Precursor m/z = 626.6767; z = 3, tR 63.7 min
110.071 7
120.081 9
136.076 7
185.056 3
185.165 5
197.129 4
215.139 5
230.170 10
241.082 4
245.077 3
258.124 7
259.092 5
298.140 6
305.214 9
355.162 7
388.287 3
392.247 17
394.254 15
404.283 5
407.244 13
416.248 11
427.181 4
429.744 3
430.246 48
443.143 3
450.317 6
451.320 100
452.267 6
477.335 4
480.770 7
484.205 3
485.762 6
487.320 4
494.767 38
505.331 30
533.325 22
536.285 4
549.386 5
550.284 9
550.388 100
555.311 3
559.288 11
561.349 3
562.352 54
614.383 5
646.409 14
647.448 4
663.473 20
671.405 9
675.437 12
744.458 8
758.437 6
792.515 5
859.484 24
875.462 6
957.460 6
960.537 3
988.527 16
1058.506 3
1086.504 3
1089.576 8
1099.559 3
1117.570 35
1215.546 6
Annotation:
- y1 +K[+304.2071], 451.320
- y2 +V, 550.388
- y3 +I, 663.473
- y4 +E, 792.515
- b1 +[+304.2071]-S, 392.247
- b2 +L, 505.331
- b3 +G, 562.352
- b4 +L, 675.437
- b6 +S[+79.9663]D, 957.460
- b7 +E, 1086.504
- b8 +E, 1215.546
- b2-H2O, 487.320
- b5-H3PO4, 744.458
- b6-H3PO4, 859.484
- b7-H3PO4, 988.527
- b8-H3PO4, 1117.570
- a2, 477.335
- a7, 1058.506
- internal EE-H2O, 241.082
- internal DE, 245.077
- internal EE, 259.092
- tag ion, 305.214
Proposed peptide: [+304.2071]-SLGLS[+79.9663]DEEIVK[+304.2071]
Est. probability: 99%
Other candidates: none
Molecular formula: C67[13C]14H139N14[15N]4O29P | Calculated mass: 1877.0044 Da | Error: +2.1 ppm | Matched intensity: 57% | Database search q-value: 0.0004 | Source protein: Leucine--tRNA ligase, cytoplasmic (LARS1, Q9P2J5) | Position in protein: 163-173 | Precursor neutral mass: 1877.008 Da

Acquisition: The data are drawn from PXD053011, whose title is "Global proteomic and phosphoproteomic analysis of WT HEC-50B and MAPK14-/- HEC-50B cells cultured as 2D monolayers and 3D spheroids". Sample from Homo sapiens. Experimental condition: strain: HEC-50B; material: cells; time: 12 days culture; extract: phosphopeptides (Fe-NTA enrichment); mixed conditions: wild type and MAPK14 knockout, 2D monolayer and 3D spheroid; fraction: 2. Proteins were subjected to digestion with trypsin. Spectra from Orbitrap Exploris 480, fragmentation method HCD.